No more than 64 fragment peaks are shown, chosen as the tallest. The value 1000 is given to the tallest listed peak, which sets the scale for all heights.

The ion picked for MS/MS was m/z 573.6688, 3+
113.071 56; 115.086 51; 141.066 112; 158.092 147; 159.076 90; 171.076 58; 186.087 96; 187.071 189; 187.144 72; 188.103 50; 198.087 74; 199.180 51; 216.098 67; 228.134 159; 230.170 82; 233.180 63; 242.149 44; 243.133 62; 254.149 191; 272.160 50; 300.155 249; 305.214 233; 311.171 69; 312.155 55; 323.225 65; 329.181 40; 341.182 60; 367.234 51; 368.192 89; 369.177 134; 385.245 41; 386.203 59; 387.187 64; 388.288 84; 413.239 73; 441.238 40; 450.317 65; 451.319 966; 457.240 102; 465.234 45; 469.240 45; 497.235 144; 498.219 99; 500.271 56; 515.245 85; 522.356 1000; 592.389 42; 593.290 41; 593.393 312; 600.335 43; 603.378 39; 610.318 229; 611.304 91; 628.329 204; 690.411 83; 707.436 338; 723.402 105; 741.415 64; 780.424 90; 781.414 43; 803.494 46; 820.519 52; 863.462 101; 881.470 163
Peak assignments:
y1: 451.319
y2: 522.356
y3: 593.393
y4: 707.436
y5: 820.519
b2: 216.098
b3: 329.181
b4: 386.203
b5: 515.245
b6: 628.329
b7: 741.415
y4-NH3: 690.411
y5-NH3: 803.494
b2-H2O: 198.087
b3-H2O: 311.171
b3-NH3: 312.155
b4-H2O: 368.192
b4-NH3: 369.177
b5-H2O: 497.235
b5-NH3: 498.219
b6-H2O: 610.318
b6-NH3: 611.304
b7-H2O: 723.402
b8-H2O: 780.424
b8-NH3: 781.414
b9-H2O: 881.470
a2: 188.103
a6: 600.335
GT-H2O internal: 141.066
NA-CO internal: 158.092
GT internal: 159.076
NA internal: 186.087
GE internal: 187.071
LN internal: 228.134
EL internal: 243.133
IGT-H2O internal: 254.149
IGT internal: 272.160
LGE internal: 300.155
LIGT internal: 385.245
SLGE internal: 387.187
LGEL internal: 413.239
intact tag: 305.214
Proposed peptide: QSLGELIGTLNAAK(tmtpro) [0.99]
Calculated mass: 1717.9899 Da | Error: -3.1 ppm | Bond coverage: 11 of 13 | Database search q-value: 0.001 | Species: Homo sapiens | Neutral mass: 1717.985 Da

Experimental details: Taxon: Homo sapiens. Enzymatic digestion was performed using trypsin. Fragmentation: HCD; instrument: Orbitrap Exploris 480.